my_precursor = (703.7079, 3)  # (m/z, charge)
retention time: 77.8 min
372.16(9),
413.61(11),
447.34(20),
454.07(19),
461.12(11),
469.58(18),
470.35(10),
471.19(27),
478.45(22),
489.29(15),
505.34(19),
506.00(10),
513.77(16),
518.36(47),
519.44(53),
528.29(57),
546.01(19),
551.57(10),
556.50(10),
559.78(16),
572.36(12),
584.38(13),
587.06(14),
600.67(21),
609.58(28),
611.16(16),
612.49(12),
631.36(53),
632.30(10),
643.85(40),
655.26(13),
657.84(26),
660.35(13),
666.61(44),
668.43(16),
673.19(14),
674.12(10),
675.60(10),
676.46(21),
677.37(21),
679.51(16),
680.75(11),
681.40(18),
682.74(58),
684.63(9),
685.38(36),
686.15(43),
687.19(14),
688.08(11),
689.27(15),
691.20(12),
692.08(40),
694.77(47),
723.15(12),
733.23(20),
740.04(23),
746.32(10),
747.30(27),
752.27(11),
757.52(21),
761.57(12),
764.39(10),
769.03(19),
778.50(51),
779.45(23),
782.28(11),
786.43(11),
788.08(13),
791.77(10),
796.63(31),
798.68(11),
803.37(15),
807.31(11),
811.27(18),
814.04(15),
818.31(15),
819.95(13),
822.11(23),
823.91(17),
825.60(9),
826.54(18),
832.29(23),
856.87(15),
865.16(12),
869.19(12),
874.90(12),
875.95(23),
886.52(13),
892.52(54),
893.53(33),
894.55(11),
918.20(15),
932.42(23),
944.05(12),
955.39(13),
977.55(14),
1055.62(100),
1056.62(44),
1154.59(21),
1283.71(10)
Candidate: RAKDINQEVYNFLATAGAK - 99%
Chemical formula: C93H149N27O29 | Calculated monoisotopic mass: 2108.1015 Da | Share of listed intensity explained: 33% | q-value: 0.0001 | Species: Mus musculus | Neutral mass: 2108.102 Da | Order not shown by the fragments: R1-D4, N6-Q7, T15-A16, G17-K19
Peak annotations:
y10: 1055.62
y9: 892.52
y7: 631.36
y8: 778.50
y6: 518.36
b11++: 666.61
y10 M+1: 1056.62
y9 M+1: 893.53
b13++: 796.63
b10++: 609.58
y8 M+1: 779.45
b12++: 740.04
b8++: 478.45
y11: 1154.59
y5: 447.34
b7: 826.54
b6-NH3: 681.40
b16++: 918.20
b5: 584.38
y15++: 819.95
y12: 1283.71
y7 M+1: 632.30

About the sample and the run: The origin of the sample is Mus musculus. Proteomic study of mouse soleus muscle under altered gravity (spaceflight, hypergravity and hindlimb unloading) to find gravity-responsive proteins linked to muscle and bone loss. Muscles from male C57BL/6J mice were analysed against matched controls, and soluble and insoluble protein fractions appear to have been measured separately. Protease for the digest: trypsin. Acquisition: CID on LTQ Orbitrap Elite. Fragment masses are of low resolution, good to about 0.5 m/z.